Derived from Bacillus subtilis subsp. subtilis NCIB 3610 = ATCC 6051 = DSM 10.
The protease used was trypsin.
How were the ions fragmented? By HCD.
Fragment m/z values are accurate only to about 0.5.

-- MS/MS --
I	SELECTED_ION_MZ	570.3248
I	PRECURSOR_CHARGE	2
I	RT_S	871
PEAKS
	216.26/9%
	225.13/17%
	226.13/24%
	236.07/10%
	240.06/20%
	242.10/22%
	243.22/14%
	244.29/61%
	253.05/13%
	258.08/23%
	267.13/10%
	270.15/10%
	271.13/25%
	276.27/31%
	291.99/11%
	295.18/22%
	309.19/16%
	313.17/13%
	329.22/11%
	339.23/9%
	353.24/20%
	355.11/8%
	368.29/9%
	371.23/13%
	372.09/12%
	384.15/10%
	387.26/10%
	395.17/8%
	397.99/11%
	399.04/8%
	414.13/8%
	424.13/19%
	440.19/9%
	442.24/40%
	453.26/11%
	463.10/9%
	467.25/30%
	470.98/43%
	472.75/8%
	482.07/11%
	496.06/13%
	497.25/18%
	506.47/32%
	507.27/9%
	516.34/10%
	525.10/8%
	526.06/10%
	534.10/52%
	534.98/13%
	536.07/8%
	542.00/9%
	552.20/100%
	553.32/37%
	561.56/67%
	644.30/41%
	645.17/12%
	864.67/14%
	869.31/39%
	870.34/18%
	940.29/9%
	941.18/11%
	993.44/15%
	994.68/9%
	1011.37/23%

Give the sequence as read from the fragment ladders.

The precursor has m/z 570.3248 and charge 2+, which gives a neutral mass of 1138.635 Da.

y ions, from the C-terminus, starting at water plus a proton (19.018):
y2 276.27: +257.25 = a gap that may be A + W, or C(+57.02) + P, or E + K/Q, or R + T (this step gives no order)
y(n) 644.30: +368.03 = a gap that this step does not resolve
y(n) 869.31: +225.01 = a gap that may be K/Q + P (this step gives no order)
y(n) 940.29: +70.98 = A
y(n) 1011.37: +71.08 = A
Spacing between the final y ion and MH+: 128.27 = K/Q

b ladder (N-terminus first), start = proton (1.007):
b(n) 271.13: +270.12 = a gap that may be N + R (this step gives no order)
b(n) 368.29: +97.16 = P
b(n) 993.44: +625.15 = a gap that this step does not resolve
Difference between MH+ less water and the last b ion: 128.19 = K/Q

Joining the ladders at b 368.29 and y 644.30: 128.06 = K/Q
Joining the ladders at b 993.44 and y 276.27: 129.06 = E

What the steps support is (K/Q)AAP(K/Q)<368.03>E(K/Q); they leave the rest open.

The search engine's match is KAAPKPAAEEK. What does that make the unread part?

- PAAE: calculated 368.170, observed 368.03
The whole peptide comes to 1138.635 Da, against 1138.635 measured.

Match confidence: confident, 99%
Assignments: b3-H2O at 253.05; y2-H2O at 258.08; b3 at 271.13; y2 at 276.27; b4 at 368.29; y9 2+ at 470.98; y10 2+ at 506.47; prec-H2O 2+ at 561.56; y6 at 644.30; y6 isotope at 645.17; y8 at 869.31; y8 isotope at 870.34; y9 at 940.29; b10 at 993.44; y10 at 1011.37